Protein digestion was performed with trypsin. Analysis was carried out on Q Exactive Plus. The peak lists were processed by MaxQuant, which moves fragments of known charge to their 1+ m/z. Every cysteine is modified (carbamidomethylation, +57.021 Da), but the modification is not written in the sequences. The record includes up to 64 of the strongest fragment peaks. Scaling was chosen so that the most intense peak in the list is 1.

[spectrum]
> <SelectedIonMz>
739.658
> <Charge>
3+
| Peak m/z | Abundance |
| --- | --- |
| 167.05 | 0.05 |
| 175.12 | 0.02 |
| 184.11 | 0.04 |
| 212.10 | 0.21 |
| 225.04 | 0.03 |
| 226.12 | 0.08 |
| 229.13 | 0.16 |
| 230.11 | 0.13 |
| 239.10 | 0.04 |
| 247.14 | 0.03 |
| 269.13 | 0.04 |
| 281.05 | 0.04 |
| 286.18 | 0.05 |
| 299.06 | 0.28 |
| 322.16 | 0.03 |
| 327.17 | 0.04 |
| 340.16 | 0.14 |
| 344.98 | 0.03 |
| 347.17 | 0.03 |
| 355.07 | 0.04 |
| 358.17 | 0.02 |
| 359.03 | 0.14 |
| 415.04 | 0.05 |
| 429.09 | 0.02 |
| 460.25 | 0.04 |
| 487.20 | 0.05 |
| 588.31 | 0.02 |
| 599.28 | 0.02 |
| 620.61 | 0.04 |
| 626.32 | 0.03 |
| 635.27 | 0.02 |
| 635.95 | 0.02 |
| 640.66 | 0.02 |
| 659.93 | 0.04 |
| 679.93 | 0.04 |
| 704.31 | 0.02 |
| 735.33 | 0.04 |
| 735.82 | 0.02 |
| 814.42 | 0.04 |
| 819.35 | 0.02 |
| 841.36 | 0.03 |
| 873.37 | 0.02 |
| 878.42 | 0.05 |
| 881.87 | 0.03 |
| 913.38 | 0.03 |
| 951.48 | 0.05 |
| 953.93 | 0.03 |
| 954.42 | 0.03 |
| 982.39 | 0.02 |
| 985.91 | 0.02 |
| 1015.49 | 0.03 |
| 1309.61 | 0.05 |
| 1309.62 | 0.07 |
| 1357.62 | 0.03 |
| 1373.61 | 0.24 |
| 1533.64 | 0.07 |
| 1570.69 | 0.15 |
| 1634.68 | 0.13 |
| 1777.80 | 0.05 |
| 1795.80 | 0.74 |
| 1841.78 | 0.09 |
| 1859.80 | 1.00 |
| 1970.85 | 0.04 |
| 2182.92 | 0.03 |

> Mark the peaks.
175.12 (y1), 322.16 (y2), 878.42 (y8), 1015.49 (y9), 1373.61 (y12), 1533.64 (y13), 1634.68 (y14), 881.87 (y15²⁺), 1859.80 (y16), 230.11 (b3), 358.17 (b4), 814.42 (y8-CH4SO), 951.48 (y9-CH4SO), 1309.61 (y12-CH4SO), 1570.69 (y14-CH4SO), 873.37 (y15-NH3²⁺), 1795.80 (y16-CH4SO), 1841.78 (y16-H2O), 1970.85 (y17-NH3), 985.91 (y17-NH3²⁺), 212.10 (b3-H2O), 340.16 (b4-H2O), 226.12 (internal QP), 327.17 (internal TQP), 487.20 (internal PQTC)

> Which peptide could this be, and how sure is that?
1. AGTQPQTCPTCHGSGQVQM(+15.99)R	0.99

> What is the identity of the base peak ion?
The annotation at m/z 1859.80 is y16, which stands for the last 16 residues (PQTCPTCHGSGQVQMR), charge 1+.

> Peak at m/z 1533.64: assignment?
m/z 1533.64 is assigned as y13, that is, the last 13 residues (CPTCHGSGQVQMR), charge 1+.